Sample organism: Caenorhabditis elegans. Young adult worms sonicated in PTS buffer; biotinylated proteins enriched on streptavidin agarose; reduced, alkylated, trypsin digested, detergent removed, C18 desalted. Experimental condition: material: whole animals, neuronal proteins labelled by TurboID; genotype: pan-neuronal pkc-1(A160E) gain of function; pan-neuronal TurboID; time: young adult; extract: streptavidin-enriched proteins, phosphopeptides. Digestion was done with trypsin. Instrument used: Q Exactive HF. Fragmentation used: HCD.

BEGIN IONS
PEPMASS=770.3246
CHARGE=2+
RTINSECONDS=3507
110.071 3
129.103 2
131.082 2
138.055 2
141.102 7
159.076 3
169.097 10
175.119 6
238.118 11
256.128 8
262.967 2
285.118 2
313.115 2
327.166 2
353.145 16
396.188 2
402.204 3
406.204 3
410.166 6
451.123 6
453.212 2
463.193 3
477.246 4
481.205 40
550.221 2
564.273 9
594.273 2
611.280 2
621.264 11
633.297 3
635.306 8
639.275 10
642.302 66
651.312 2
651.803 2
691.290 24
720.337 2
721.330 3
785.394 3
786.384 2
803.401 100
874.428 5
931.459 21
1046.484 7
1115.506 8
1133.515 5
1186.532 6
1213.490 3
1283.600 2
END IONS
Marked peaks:
- 131.082: a2
- 141.102: int(AP-CO)
- 159.076: b2
- 169.097: int(AP)
- 175.119: y1
- 238.118: b3-H2O
- 256.128: b3
- 327.166: b4
- 396.188: b5-H3PO4
- 402.204: y9(2+)
- 406.204: y4
- 451.123: int(PAS[Phospho]D)
- 477.246: y5
- 564.273: y6
- 635.306: y7
- 639.275: b8-H3PO4
- 642.302: y15-H3PO4(2+)
- 691.290: y15(2+)
- 721.330: precursor-H3PO4(2+)
- 785.394: y9-H2O
- 803.401: y9
- 931.459: y11
- 1046.484: y12
- 1115.506: y13-H3PO4
- 1213.490: y13
- 1283.600: y15-H3PO4
Peptide call: SAPAS[Phospho]DGAPAASAGSSR [0.99]
Modified residues: phosphorylation on S5; Chemical formula: C57H95N20O28P; Share of listed intensity explained: 73%; Backbone bonds with an ion: 11 of 16; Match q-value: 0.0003; Residues the ladder does not order: S1-A2, G7-A8, P9-A10, G14-S16